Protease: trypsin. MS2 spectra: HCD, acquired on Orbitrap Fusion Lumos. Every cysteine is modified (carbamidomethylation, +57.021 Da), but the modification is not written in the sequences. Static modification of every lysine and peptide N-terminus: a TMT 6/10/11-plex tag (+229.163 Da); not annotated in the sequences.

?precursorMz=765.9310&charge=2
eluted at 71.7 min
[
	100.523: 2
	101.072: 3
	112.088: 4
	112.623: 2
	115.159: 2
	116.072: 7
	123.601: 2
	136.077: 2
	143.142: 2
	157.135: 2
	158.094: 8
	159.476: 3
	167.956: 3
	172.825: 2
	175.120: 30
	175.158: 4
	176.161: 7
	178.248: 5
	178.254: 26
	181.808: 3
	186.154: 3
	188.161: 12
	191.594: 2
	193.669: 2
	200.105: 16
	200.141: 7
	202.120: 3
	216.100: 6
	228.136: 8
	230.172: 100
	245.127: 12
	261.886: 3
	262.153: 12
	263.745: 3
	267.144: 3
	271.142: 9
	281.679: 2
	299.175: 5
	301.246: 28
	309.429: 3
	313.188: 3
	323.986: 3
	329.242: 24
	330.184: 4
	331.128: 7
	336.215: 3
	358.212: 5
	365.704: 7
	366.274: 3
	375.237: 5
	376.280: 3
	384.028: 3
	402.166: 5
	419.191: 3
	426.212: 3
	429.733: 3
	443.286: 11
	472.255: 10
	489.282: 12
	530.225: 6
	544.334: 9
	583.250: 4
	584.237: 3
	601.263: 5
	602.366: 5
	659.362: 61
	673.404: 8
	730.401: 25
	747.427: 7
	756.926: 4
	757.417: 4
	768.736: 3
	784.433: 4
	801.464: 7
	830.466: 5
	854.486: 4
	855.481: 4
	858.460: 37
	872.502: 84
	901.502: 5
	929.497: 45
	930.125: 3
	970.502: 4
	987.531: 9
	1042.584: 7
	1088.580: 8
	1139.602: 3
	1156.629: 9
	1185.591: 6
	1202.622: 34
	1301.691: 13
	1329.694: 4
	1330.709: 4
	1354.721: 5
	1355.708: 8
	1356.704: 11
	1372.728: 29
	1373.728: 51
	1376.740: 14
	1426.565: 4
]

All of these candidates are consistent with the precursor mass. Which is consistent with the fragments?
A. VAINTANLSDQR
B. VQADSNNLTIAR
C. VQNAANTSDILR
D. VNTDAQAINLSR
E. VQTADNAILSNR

D = VNTDAQAINLSR.

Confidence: 99%
Peaks accounted for:
101.072  Q immonium
112.088  R-NH3 immonium
158.094  y1-NH3
175.120  y1
200.105  internal AQ
200.141  internal IN-CO
216.100  internal NT
228.136  internal IN
230.172  tag ion
245.127  y2-NH3
262.153  y2
271.142  internal AQA
299.175  internal AIN
301.246  a1
313.188  internal QAI
329.242  b1
331.128  internal NTD
358.212  y3-NH3
375.237  y3
402.166  internal NTDA
443.286  b2
472.255  y4-NH3
489.282  y4
544.334  b3
602.366  y5
659.362  b4
673.404  y6
730.401  b5
756.926  prec-H2O++
757.417  prec-NH3++
784.433  y7-NH3
801.464  y7
830.466  a6
854.486  y8-H2O
855.481  y8-NH3
858.460  b6
872.502  y8
901.502  a7
929.497  b7
970.502  y9-NH3
987.531  y9
1042.584  b8
1088.580  y10
1139.602  b9-NH3
1156.629  b9
1185.591  y11-NH3
1202.622  y11